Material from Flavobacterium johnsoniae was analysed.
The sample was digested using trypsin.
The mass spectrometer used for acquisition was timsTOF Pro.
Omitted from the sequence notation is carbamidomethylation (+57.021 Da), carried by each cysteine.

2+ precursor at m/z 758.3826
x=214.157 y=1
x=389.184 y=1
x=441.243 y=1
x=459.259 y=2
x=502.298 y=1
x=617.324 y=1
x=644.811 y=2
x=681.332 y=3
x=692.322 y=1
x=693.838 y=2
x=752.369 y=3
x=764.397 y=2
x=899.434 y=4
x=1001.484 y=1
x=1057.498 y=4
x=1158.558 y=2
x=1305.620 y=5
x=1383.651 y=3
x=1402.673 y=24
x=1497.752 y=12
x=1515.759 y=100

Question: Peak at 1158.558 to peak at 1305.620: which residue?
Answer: Spacing 147.062 -> phenylalanine (F), residue mass 147.068.

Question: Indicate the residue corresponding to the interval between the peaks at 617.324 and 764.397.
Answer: The gap comes to 147.073. The residue that fits is phenylalanine (F), residue mass 147.068.

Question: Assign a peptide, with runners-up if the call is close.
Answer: IPFTGTFANFSTGR 0.99

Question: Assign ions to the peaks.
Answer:
441.243  b4-H2O+
459.259  b4+
617.324  b6+
681.332  y6+
752.369  y7+
764.397  b7+
899.434  y8+
1057.498  y10+
1158.558  y11+
1305.620  y12+
1402.673  y13+
1515.759  precursor+

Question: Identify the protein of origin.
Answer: Transketolase (SAMN05444388_10327, A0A1M5KEY9), residues 77 to 90; it is shared, with other genes numbering 1.